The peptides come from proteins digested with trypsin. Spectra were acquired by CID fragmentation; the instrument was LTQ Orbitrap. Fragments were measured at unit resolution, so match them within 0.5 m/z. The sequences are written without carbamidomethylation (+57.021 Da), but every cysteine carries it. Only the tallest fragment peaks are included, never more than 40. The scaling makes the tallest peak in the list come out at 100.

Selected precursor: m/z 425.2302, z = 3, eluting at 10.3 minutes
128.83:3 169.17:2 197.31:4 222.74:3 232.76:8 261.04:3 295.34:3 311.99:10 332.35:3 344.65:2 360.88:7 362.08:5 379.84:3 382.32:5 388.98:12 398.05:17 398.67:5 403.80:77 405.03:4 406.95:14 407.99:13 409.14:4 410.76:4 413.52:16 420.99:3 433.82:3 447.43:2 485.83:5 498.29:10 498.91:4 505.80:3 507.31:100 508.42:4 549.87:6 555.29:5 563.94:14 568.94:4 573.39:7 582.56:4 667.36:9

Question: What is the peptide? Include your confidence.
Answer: M[Oxidation]IFAKPAHSQK [0.99]

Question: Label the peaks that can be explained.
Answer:
m/z 667.36: y(6)
m/z 398.05: y(7)²⁺ +K
m/z 433.82: y(8)²⁺ +A
m/z 507.31: y(9)²⁺ +F
m/z 563.94: y(10)²⁺ +I
m/z 261.04: b(2) +M[Oxidation]I
m/z 498.29: y(9)-H2O²⁺